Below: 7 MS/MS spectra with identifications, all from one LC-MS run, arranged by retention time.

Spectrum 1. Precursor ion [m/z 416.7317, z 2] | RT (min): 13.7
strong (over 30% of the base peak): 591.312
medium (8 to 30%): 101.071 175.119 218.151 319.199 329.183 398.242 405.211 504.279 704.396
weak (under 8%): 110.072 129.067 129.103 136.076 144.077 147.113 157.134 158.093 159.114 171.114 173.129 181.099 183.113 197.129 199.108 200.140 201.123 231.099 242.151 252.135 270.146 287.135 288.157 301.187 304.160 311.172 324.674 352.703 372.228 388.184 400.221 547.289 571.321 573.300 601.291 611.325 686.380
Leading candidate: GAISVTER
Confidence: very strong
Formula: C34H61N11O13
Theoretical neutral mass: 831.4450 Da
Mass error: +4.6 ppm
Bonds covered: 6 of 7
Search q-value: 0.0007
Order not fixed by the main ion series: G1-A2
Peak labels: 101.07 [a2]; 129.07 [b2]; 158.09 [y1-NH3]; 173.13 [int. IS-CO]; 175.12 [y1]; 183.11 [int. IS-H2O]; 201.12 [int. IS]; 231.10 [int. TE]; 242.15 [b3]; 270.15 [int. SVT-H2O]; 287.14 [y2-NH3]; 288.16 [int. SVT]; 301.19 [a4]; 304.16 [y2]; 311.17 [b4-H2O]; 329.18 [b4]; 352.70 [y6++]; 388.18 [y3-NH3]; 405.21 [y3]; 504.28 [y4]; 573.30 [y5-H2O]; 591.31 [y5]; 686.38 [y6-H2O]; 704.40 [y6]

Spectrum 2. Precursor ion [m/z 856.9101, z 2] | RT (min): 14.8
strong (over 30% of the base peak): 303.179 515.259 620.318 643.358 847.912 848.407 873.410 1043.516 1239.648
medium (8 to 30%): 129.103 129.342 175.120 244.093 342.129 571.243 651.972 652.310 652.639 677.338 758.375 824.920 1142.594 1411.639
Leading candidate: ETENPVGIDDKPDQR
Confidence: very strong
Formula: C70H113N21O29
Theoretical neutral mass: 1711.8013 Da
Mass error: +2.5 ppm
Bonds covered: 10 of 14
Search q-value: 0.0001
Protein: DNA phosphorothioation-dependent restriction protein DptH (SAMN02745219_01086, A0A1M6E0T0)
Residues: 1192-1206
Order not fixed by the main ion series: E1-E3, G7-I8, P12-D13
Peak labels: 175.12 [y1]; 244.09 [int. EN]; 303.18 [y2]; 342.13 [b3-H2O]; 515.26 [y4]; 571.24 [b5]; 620.32 [y11++]; 643.36 [y5]; 677.34 [y12++]; 758.38 [y6]; 847.91 [precursor-H2O++]; 848.41 [precursor-NH3++]; 873.41 [y7]; 1043.52 [y9]; 1142.59 [y10]; 1239.65 [y11]

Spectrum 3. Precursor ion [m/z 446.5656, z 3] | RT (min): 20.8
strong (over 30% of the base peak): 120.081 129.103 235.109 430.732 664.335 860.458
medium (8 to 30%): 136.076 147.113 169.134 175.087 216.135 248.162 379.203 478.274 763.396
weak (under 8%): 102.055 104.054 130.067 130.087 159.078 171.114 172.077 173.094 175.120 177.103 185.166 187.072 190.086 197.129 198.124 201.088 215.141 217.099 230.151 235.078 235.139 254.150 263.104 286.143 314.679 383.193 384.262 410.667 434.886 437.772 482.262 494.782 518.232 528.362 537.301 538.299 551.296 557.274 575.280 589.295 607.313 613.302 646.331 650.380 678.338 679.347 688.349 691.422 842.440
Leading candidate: DFSKPVGEVMTK
Confidence: very strong
Formula: C59H96N14O19S
Theoretical neutral mass: 1336.6697 Da
Mass error: +3.9 ppm
Bonds covered: 10 of 11
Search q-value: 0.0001
Protein: Inosine-5'-monophosphate dehydrogenase (guaB, A0A1M6CIL3)
Residues: 146-157
Order not fixed by the main ion series: D1-F2
Peak labels: 102.06 [imm E]; 104.05 [imm M]; 120.08 [imm F]; 129.10 [y1-H2O]; 130.09 [y1-NH3]; 147.11 [y1]; 159.08 [int. GE-CO]; 169.13 [int. PV-CO]; 187.07 [int. GE]; 197.13 [int. PV]; 198.12 [int. SK-H2O]; 216.14 [int. SK]; 230.15 [y2-H2O]; 235.11 [a2]; 248.16 [y2]; 254.15 [int. PVG]; 263.10 [b2]; 286.14 [int. VGE]; 379.20 [y3]; 383.19 [int. PVGE]; 430.73 [y8++]; 478.27 [y4]; 482.26 [int. PVGEV]; 494.78 [y9++]; 538.30 [y10++]; 557.27 [b5-H2O]; 575.28 [b5]; 607.31 [y5]; 613.30 [int. PVGEVM]; 646.33 [y6-H2O]; 664.34 [y6]; 842.44 [y8-H2O]; 860.46 [y8]

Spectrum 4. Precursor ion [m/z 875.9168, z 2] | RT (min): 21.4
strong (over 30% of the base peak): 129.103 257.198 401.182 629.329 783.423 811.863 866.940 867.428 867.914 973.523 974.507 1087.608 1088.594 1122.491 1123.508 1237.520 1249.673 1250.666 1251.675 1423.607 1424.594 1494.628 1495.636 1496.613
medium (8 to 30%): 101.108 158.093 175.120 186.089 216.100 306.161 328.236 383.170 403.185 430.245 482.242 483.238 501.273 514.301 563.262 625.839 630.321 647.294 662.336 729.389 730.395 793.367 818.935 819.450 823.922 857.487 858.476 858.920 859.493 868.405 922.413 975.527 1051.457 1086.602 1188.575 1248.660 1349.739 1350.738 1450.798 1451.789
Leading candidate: KKAGEDAEEMVQEMR
Confidence: very strong
Formula: C70H119N21O27S2
Theoretical neutral mass: 1749.8026 Da
Mass error: +9.4 ppm
Bonds covered: 12 of 14
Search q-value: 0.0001
Protein: Serine--tRNA ligase (serS, A0A1M6LFE2)
Residues: 62-76
Order not fixed by the main ion series: G4-E5, Q12-E13
Peak labels: 101.11 [a1]; 158.09 [y1-NH3]; 175.12 [y1]; 257.20 [b2]; 306.16 [y2]; 328.24 [b3]; 514.30 [b5]; 563.26 [y4]; 629.33 [b6]; 662.34 [y5]; 793.37 [y6]; 811.86 [y14++]; 922.41 [y7]; 1051.46 [y8]; 1122.49 [y9]; 1188.58 [b11]; 1237.52 [y10]; 1423.61 [y12]; 1494.63 [y13]; 1495.64 [y13 iso1]
Further peaks fit a co-eluting peptide: NANTVYLDKVEAPASR/2 at m/z 874.46, with 186.09 [b2]; 401.18 [b4]; 430.25 [y4]; 630.32 [y6]; 729.39 [y7]; 857.49 [y8]; 1248.66 [y11]

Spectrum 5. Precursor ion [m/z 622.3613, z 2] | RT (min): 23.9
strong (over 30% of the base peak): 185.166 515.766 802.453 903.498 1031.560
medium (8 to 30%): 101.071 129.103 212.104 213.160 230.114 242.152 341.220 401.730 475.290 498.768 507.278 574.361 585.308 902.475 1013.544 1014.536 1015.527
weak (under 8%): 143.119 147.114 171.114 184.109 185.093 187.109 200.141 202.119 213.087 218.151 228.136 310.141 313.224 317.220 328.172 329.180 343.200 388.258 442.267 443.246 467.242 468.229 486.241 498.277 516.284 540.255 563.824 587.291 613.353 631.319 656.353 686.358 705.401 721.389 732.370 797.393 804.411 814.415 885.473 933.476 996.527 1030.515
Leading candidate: VIQTPMVSAVAK
Confidence: very strong
Formula: C55H98N14O16S
Theoretical neutral mass: 1242.7006 Da
Mass error: +6.0 ppm
Bonds covered: 10 of 11
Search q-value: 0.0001
Protein: Flotillin-like protein FloA (floA, A0A1M6AAI3)
Residues: 133-144
Order not fixed by the main ion series: V1-I2
Peak labels: 101.07 [imm Q]; 129.10 [y1-H2O]; 143.12 [int. AV-CO]; 147.11 [y1]; 171.11 [int. AV]; 185.17 [a2]; 187.11 [int. VS]; 200.14 [y2-H2O]; 202.12 [int. QT-CO]; 212.10 [int. QT-H2O]; 213.16 [b2]; 218.15 [y2]; 230.11 [int. QT]; 242.15 [int. IQ]; 313.22 [a3]; 317.22 [y3]; 328.17 [int. PMV]; 341.22 [b3]; 343.20 [int. IQT]; 388.26 [y4]; 401.73 [y8++]; 442.27 [b4]; 443.25 [y9-H2O++]; 475.29 [y5]; 486.24 [int. PMVSA]; 507.28 [y10-H2O++]; 516.28 [y10++]; 563.82 [y11-H2O++]; 574.36 [y6]; 585.31 [int. PMVSAV]; 613.35 [precursor-H2O++]; 705.40 [y7]; 802.45 [y8]; 903.50 [y9]; 1013.54 [y10-H2O]; 1014.54 [y10-NH3]; 1031.56 [y10]

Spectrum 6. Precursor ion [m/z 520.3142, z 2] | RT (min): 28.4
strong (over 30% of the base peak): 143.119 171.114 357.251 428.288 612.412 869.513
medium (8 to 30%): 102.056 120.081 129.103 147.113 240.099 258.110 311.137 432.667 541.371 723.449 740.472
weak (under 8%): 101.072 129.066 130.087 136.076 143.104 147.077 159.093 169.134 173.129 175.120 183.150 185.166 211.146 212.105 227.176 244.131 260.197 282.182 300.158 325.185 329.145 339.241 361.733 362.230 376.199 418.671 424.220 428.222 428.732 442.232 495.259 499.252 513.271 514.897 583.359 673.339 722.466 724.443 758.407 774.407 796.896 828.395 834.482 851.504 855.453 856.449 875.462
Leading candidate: GIEQALAPLK
Confidence: very strong
Formula: C47H82N12O14
Theoretical neutral mass: 1038.6073 Da
Mass error: +6.2 ppm
Bonds covered: 8 of 9
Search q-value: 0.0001
Protein: Uncharacterized protein (SAMN02745219_02174, A0A1M6I145)
Residues: 200-209
Order not fixed by the main ion series: G1-I2
Peak labels: 101.07 [imm Q]; 102.06 [imm E]; 129.10 [y1-H2O]; 130.09 [y1-NH3]; 143.12 [a2]; 147.11 [y1]; 171.11 [b2]; 183.15 [int. PL-CO]; 211.15 [int. PL]; 240.10 [int. EQ-H2O]; 258.11 [int. EQ]; 260.20 [y2]; 282.18 [int. LAP]; 300.16 [b3]; 311.14 [int. EQA-H2O]; 329.15 [int. EQA]; 339.24 [y3-H2O]; 357.25 [y3]; 362.23 [y7-NH3++]; 428.22 [b4]; 428.29 [y4]; 442.23 [int. IEQA]; 499.25 [b5]; 541.37 [y5]; 612.41 [y6]; 723.45 [y7-NH3]; 740.47 [y7]; 851.50 [y8-H2O]; 869.51 [y8]

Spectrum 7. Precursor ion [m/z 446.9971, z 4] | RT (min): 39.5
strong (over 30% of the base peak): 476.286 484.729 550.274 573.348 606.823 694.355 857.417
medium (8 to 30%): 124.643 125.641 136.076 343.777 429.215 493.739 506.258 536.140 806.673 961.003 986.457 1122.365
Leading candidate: KYALPLLEYFDREK
Confidence: strong
Formula: C85H129N19O23
Theoretical neutral mass: 1783.9509 Da
Mass error: +4.7 ppm
Bonds covered: 6 of 13
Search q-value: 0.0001
Protein: Selenocysteine-specific elongation factor (SAMN02745219_02517, A0A1M6J5V9)
Residues: 608-621
Order not fixed by the main ion series: K1-L4, F10-K14
Peak labels: 136.08 [imm Y]; 429.22 [y6++]; 476.29 [b4]; 484.73 [y7-H2O++]; 493.74 [y7++]; 550.27 [y8++]; 573.35 [b5]; 606.82 [y9++]; 694.36 [y5]; 857.42 [y6]; 986.46 [y7]

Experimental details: Sample source (organism): Desulfofundulus sp. TPOSR. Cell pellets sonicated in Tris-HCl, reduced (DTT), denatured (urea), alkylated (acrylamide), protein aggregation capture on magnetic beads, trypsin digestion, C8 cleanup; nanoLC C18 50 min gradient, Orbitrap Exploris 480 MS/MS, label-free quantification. Sample conditions: strain: TPOSR (DSM 110707); genome: GCF_011393055.1; material: cells; treatment: lactate (20 mM) as electron donor; time: mid-exponential phase. Cleaved with trypsin. Recorded with HCD fragmentation (instrument: Orbitrap Exploris 480).